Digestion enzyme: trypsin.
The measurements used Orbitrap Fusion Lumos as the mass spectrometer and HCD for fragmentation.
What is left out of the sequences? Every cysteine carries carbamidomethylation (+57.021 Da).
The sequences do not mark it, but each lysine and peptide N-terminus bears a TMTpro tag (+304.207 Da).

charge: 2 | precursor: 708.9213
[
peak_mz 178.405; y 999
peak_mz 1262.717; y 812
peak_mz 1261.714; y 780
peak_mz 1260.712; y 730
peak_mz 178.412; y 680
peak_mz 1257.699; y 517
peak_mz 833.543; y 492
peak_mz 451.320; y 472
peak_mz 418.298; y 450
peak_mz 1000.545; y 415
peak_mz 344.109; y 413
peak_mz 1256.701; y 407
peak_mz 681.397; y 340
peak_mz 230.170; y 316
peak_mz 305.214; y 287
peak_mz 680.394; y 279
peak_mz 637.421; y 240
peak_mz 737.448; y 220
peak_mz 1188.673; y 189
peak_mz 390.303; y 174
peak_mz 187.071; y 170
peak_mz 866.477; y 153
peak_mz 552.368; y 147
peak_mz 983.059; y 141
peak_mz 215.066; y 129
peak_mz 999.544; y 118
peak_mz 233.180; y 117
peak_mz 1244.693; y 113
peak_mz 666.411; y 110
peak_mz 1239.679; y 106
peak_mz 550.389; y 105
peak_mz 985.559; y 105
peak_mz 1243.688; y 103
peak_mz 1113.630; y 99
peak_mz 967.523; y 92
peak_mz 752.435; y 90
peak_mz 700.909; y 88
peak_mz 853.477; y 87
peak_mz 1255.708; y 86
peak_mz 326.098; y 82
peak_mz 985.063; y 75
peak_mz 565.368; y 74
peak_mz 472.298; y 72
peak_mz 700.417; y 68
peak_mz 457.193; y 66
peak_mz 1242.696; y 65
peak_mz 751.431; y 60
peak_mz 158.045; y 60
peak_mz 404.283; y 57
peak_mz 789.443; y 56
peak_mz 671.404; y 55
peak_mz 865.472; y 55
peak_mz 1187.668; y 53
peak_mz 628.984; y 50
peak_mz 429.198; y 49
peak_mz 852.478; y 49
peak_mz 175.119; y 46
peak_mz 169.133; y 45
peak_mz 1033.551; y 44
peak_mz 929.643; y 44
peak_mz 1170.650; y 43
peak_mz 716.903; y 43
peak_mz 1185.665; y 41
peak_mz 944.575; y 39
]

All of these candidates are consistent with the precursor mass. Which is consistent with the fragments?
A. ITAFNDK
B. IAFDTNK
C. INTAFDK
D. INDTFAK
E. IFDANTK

E, sequence IFDANTK. b and y ions with a match: 5 for A, 7 for B, 3 for C, 3 for D and 11 for E.

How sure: 99%
Explained peaks: 305.214 intact tag; 390.303 a1; 418.298 b1; 451.320 y1; 552.368 y2; 565.368 b2; 666.411 y3; 680.394 b3; 737.448 y4; 751.431 b4; 852.478 y5; 865.472 b5; 999.544 y6